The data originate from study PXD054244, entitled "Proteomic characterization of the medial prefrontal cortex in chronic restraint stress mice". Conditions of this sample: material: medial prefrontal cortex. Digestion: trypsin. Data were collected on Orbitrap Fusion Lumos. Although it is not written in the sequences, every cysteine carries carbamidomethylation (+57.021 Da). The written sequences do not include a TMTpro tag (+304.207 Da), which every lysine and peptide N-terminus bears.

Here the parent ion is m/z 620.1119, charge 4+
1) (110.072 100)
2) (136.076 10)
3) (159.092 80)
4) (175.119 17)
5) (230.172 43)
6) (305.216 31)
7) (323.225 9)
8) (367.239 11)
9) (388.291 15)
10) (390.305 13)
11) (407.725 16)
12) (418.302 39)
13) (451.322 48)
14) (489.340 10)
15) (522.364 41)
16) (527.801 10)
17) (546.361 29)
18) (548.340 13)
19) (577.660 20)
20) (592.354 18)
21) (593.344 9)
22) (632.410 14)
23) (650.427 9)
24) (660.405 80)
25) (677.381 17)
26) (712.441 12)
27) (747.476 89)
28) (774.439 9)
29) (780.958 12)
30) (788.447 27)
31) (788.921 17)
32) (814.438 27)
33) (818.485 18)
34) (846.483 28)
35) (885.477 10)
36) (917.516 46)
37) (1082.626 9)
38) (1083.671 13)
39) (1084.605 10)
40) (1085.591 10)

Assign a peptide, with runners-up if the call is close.
1. LQNWAHEKDPQAK (99%)

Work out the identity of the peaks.
m/z 110.072: immonium H
m/z 159.092: immonium W
m/z 305.216: whole tag
m/z 390.305: a(1)
m/z 418.302: b(1)
m/z 451.322: y(1)
m/z 522.364: y(2)
m/z 527.801: b(6)^2
m/z 546.361: b(2)
m/z 548.340: internal-KD
m/z 577.660: b(9)^3
m/z 632.410: a(3)
m/z 650.427: y(3)
m/z 660.405: b(3)
m/z 677.381: internal-EKD
m/z 712.441: y(7)^2
m/z 747.476: y(4)
m/z 774.439: internal-EKDP
m/z 780.958: y(8)^2
m/z 818.485: a(4)
m/z 846.483: b(4)
m/z 917.516: b(5)

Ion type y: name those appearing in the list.
y1, y2, y3, y4, y7 and y8.

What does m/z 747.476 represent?
The identity of the m/z 747.476 peak is y(4): the last 4 residues (PQAK), charge 1+.